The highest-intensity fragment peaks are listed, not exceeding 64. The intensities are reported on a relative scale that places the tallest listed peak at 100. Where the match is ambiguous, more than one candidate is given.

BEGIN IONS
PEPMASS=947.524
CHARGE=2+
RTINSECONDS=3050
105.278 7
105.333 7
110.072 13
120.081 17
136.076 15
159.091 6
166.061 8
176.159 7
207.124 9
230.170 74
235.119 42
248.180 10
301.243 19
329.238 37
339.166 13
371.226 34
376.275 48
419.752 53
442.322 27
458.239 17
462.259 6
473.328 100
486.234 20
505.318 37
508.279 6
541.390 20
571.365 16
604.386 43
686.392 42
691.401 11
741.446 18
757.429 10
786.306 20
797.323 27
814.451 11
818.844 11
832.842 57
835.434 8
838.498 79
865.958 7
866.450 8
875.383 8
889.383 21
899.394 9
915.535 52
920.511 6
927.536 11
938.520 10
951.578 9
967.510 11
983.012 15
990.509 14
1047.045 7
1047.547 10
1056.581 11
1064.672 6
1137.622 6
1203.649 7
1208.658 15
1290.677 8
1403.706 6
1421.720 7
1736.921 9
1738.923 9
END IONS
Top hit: [TMT6plex]-VLEDAGIEFSMPK[TMT6plex]
ID confidence: secure
Chemical formula: C80[13C]8H142N16[15N]2O25S; Calculated mass: 1893.0323 Da; Bonds covered: 12 of 12; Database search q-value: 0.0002; Observed mass: 1893.033 Da; Residues whose order the peaks leave open: none
Peak assignments: y1+ +K[TMT6plex] at 376.275, y2+ +P at 473.328, y4+ +SM at 691.401, y6+ +EF at 967.510, y8+ +GI at 1137.622, y9+ +A at 1208.658, b1+ +[TMT6plex]-V at 329.238, b2+ +L at 442.322, b3+ +E at 571.365, b4+ +D at 686.392, b5+ +A at 757.429, b6+ +G at 814.451, b7+ +I at 927.536, b8+ +E at 1056.581, b9+ +F at 1203.649, b10+ +S at 1290.677, b11+ +M at 1421.720, b11-H2O+ at 1403.706, a1+ at 301.243, precursor-H2O++ at 938.520, imm F at 120.081, whole tag at 230.170

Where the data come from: The sample was sourced from Oceanidesulfovibrio marinus. Conditions of this sample: run type: fraction series; strain: CS1; material: cells. enzyme=trypsin. These are HCD spectra acquired on Q Exactive Plus.